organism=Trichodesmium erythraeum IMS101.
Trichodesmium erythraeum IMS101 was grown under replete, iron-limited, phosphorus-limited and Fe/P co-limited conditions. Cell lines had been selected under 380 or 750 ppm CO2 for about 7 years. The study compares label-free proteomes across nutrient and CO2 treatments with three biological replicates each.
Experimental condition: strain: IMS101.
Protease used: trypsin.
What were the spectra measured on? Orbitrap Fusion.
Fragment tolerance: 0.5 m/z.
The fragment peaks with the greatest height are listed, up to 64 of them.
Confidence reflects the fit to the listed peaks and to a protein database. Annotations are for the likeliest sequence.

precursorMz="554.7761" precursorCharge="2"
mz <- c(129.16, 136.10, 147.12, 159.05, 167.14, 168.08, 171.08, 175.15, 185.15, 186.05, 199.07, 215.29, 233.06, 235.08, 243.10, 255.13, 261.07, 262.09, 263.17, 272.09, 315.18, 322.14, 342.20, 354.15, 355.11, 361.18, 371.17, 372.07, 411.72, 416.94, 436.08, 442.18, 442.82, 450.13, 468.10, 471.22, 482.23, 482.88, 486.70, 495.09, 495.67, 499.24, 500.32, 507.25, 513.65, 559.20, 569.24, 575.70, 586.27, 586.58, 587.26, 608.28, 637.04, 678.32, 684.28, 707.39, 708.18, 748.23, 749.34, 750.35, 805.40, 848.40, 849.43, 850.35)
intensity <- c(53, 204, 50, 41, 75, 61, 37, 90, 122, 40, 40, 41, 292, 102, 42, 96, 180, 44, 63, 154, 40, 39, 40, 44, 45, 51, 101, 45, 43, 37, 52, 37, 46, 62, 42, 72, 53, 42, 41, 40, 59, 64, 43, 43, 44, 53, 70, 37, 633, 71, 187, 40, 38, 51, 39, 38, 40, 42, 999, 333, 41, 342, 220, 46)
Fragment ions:
- y1, 175.15
- y2, 272.09
- y3, 371.17
- y4, 499.24
- y5, 586.27
- y6, 749.34
- y7, 848.40
- b2, 261.07
- y2-17, 255.13
- y3-17, 354.15
- y4-17, 482.23
- y5-17, 569.24
- b2-18, 243.10
- a2, 233.06
- imm Y, 136.10
- y6+i, 750.35
- y7+i, 849.43
Leading candidate: EMVYSQVPR (secure, 99%)
PTMs: none; Precursor mass error: -0.6 ppm; Explained intensity: 61%; Bond coverage: 7 of 8; Species: Trichodesmium erythraeum